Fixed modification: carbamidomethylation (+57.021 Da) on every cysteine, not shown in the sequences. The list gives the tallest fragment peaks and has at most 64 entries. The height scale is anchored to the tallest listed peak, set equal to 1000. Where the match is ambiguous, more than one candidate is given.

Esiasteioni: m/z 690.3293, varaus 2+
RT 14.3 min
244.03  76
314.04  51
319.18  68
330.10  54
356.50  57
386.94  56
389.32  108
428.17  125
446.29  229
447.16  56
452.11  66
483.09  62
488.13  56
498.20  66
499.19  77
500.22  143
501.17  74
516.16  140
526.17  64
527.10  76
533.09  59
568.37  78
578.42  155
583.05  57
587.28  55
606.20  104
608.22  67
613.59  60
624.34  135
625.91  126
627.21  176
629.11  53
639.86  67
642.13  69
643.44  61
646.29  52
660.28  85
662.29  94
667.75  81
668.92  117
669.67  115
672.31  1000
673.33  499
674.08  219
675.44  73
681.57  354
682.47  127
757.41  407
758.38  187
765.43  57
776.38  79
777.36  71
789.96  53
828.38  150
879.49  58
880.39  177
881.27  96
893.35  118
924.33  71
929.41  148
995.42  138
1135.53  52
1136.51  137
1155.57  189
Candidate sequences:
* GAAGGADPPTQ[+0.9840]PDPK: 95%
Chemical formula: C58H90N16O23 | Theoretical neutral mass: 1378.6365 Da | Explained intensity: 19% | Backbone bonds with an ion: 6 of 14 | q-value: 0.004 | From protein: Tyrosine-protein kinase receptor UFO (Axl, Q00993) | Stretches of unproven order: A2-G5, P8-Q11, P12-D13, P14-K15
Fragment assignments:
244.03  76 (y(2))
314.04  51 (b(5))
319.18  68 (?)
330.10  54 (?)
356.50  57 (?)
386.94  56 (?)
389.32  108 (?)
428.17  125 (?)
446.29  229 (?)
447.16  56 (?)
452.11  66 (?)
483.09  62 (?)
488.13  56 (?)
498.20  66 (y(9) 2+)
499.19  77 (?)
500.22  143 (b(7))
501.17  74 (?)
516.16  140 (?)
526.17  64 (?)
527.10  76 (?)
533.09  59 (?)
568.37  78 (y(5)-NH3)
578.42  155 (?)
583.05  57 (?)
587.28  55 (?)
606.20  104 (?)
608.22  67 (?)
613.59  60 (?)
624.34  135 (?)
625.91  126 (?)
627.21  176 (?)
629.11  53 (?)
639.86  67 (?)
642.13  69 (?)
643.44  61 (?)
646.29  52 (?)
660.28  85 (?)
662.29  94 (y(14) 2+)
667.75  81 (?)
668.92  117 (?)
669.67  115 (?)
672.31  1000 (?)
673.33  499 (?)
674.08  219 (?)
675.44  73 (?)
681.57  354 (precursor-H2O 2+)
682.47  127 (?)
757.41  407 (?)
758.38  187 (?)
765.43  57 (y(7)-H2O)
776.38  79 (?)
777.36  71 (?)
789.96  53 (?)
828.38  150 (?)
879.49  58 (?)
880.39  177 (y(8))
881.27  96 (y(8) iso1)
893.35  118 (?)
924.33  71 (b(11))
929.41  148 (?)
995.42  138 (y(9))
1135.53  52 (?)
1136.51  137 (b(13))
1155.57  189 (?)

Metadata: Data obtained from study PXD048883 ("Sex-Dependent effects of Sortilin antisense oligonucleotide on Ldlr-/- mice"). Derived from Mus musculus. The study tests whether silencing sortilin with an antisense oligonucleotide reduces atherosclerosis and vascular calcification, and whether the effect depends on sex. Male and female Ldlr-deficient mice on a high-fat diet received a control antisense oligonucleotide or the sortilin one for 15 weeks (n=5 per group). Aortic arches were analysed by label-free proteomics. The sample: material: aortic arch; genotype: Ldlr knockout; medium: high-fat diet; time: 15 weeks of treatment; treatment: control antisense oligonucleotide (ASO-CT). Proteins were proteolysed with trypsin. These are CID spectra acquired on Orbitrap Fusion Lumos. Low-resolution MS/MS; allow 0.5 m/z on fragment masses.